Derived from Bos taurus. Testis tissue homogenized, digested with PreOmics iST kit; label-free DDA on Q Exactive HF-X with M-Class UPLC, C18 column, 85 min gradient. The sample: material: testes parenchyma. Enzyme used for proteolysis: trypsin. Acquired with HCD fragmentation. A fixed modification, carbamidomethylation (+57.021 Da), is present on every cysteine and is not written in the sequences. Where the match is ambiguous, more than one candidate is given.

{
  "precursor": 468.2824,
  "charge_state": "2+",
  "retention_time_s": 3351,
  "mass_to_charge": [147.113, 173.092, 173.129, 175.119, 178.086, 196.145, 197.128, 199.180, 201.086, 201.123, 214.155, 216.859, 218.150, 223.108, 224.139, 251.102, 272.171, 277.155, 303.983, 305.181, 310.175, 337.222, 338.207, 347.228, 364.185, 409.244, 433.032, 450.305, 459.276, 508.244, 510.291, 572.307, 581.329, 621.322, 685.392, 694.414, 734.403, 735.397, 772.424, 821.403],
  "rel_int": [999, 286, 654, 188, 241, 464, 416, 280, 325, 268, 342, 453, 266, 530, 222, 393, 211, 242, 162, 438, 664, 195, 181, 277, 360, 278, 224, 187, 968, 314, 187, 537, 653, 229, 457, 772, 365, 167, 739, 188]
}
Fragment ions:
m/z 147.113: y1
m/z 218.150: y2
m/z 305.181: y3
m/z 581.329: y5
m/z 694.414: y6
m/z 201.123: y2-17
m/z 224.139: b2-18
m/z 337.222: b3-18
m/z 338.207: b3-17
m/z 450.305: b4-18
m/z 772.424: b7-17
m/z 214.155: a2
m/z 459.276: prec-18^2
m/z 223.108: internal YS-28
m/z 251.102: internal YS
m/z 277.155: internal LY
m/z 364.185: internal LYS
Suggested sequence: QLLLYSAK
Probability: 0.99
Not ruled out: none close
PTMs: none
Formula: C44H74N10O12
Calculated mass: 934.5488 Da
Error: +1.6 ppm
Cleavages seen: 5 of 7
Protein: Coronin-7 (CORO7, Q0V8F1)
Organism: Bos taurus
Measured neutral mass: 934.550 Da
Order not shown by the fragments: Q1-L2, L4-Y5